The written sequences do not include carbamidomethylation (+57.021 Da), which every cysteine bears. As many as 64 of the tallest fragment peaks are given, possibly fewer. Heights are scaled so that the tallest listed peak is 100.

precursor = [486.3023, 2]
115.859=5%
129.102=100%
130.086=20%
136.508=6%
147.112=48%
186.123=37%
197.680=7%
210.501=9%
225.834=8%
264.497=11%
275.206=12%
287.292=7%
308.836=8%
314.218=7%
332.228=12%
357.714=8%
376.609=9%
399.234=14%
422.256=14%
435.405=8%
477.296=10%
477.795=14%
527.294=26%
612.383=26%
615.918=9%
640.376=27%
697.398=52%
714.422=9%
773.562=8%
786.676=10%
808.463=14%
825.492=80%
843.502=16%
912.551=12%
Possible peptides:
* RIEQIGKK - 0.99
Monoisotopic mass: 970.5924 Da
Share of listed intensity explained: 73%
Bond coverage: 5 of 7
Source protein: Uncharacterized protein (Fjoh_3506, A5FE46)
Residues: 116-123
Organism: Flavobacterium johnsoniae
Observed mass: 970.590 Da
Residues whose order the peaks leave open: R1-E3
Peak assignments: 147.112: y1; 275.206: y2; 332.228: y3; 399.234: b3; 527.294: b4; 640.376: b5; 697.398: b6; 825.492: b7; 129.102: y1-18; 130.086: y1-17; 314.218: y3-18; 808.463: b7-17; 612.383: a5; 477.296: p-18^2; 186.123: internal-GK

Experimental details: The origin of the sample is Flavobacterium johnsoniae UW101. Conditions of this sample: strain: UW101; extract: SDS-PAGE gel bands, trypsin digest. Proteolytic enzyme: trypsin. Acquisition instrument: Orbitrap Fusion Lumos.